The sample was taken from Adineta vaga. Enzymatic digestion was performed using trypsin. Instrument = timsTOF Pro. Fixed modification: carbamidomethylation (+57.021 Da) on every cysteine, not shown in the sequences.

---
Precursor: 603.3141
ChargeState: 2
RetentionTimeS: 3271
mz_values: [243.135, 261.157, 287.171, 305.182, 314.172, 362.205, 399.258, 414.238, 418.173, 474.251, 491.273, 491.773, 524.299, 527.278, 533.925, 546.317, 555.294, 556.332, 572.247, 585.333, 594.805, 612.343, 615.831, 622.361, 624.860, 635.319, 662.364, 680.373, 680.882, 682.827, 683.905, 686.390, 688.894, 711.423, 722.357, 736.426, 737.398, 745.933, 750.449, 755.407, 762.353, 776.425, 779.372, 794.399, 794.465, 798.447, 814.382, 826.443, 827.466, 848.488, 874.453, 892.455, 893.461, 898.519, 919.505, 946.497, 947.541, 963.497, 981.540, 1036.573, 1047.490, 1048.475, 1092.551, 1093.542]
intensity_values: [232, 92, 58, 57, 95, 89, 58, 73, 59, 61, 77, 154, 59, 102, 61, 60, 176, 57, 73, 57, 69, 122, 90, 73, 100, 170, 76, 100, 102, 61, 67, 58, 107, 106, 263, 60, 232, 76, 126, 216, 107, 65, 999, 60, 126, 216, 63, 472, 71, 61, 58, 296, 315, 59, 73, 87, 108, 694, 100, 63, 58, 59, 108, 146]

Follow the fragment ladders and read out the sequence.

A neutral mass of 1204.614 Da follows from the precursor at m/z 603.3141 with charge 2+.

The y ladder begins at 19.018 (water plus a proton) and is read from the C-terminus:
y2 261.157: +242.139 = a gap that may be E + L/I, or K + N (this step gives no order)
y3 362.205: +101.048 = T
y5 635.319: +273.114 = a gap that may be C(+57.02) + L/I, or S + W (this step gives no order)
y6 722.357: +87.038 = S
y7 779.372: +57.015 = G
y8 892.455: +113.083 = L/I
y9 963.497: +71.042 = A
y10 1092.551: +129.054 = E
From the final y ion to the whole peptide (MH+): 113.07 = L/I

From the N-terminus, the b series, with one proton (1.007) as its origin:
b2 243.135: +242.128 = a gap that may be E + L/I, or K + N (this step gives no order)
b3 314.172: +71.037 = A

What the steps support is LEALGS[273.114 Da]T[242.139 Da]; they leave the rest open. Read L as L or I.

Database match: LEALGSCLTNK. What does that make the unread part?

C[+57.0215]L weighs 273.115, for the gap of 273.114.
NK weighs 242.138, for the gap of 242.139.
Total: 1204.612 Da calculated, 1204.614 Da from the precursor.

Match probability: 0.99
Peak assignments: y7 = 779.372; y9 = 963.497; y8+i = 893.461; y8 = 892.455; y6 = 722.357; b2 = 243.135; y5 = 635.319; y10 = 1092.551; y7-NH3 = 762.353; b3 = 314.172; y2 = 261.157; y3 = 362.205; precursor-NH3(2+) = 594.805; y8-H2O = 874.453